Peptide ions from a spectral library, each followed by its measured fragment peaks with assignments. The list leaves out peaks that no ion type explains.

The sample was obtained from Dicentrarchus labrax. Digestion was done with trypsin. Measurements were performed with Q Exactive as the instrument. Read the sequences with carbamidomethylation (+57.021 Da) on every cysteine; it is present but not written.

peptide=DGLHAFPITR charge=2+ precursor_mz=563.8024
86.10 100 imm. L/I
110.07 41 imm. H
120.08 14 imm. F
155.05 8 b2-H2O+
158.09 4 y1-NH3+
175.12 15 y1+
181.11 3 int(HA-CO)
209.10 5 int(HA)
258.14 4 a3+
421.24 16 y7++
423.20 10 b4+
469.28 4 y4-NH3+
486.30 16 y4+
494.23 6 b5+
633.37 21 y5+
704.41 32 y6+
841.47 5 y7+
Confidence in the match: secure, 99%

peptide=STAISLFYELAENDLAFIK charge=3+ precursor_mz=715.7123
157.13 47 int(AI-CO)
161.09 24 a2+
171.08 79 b2-H2O+
185.13 36 int(AI)
189.09 25 b2+
201.09 33 int(AE)
201.12 21 int(IS)
242.11 100 b3-H2O+
260.12 33 b3+
260.20 39 y2+
283.14 24 int(FY-CO)
293.11 38 int(YE)
311.14 23 int(FY)
407.26 56 y3+
442.23 26 b5-H2O+
478.30 47 y4+
591.39 38 y5+
706.41 25 y6+
820.46 67 y7+
949.50 86 y8+
1020.54 98 y9+
1133.62 42 y10+
Confidence in the match: secure, 99%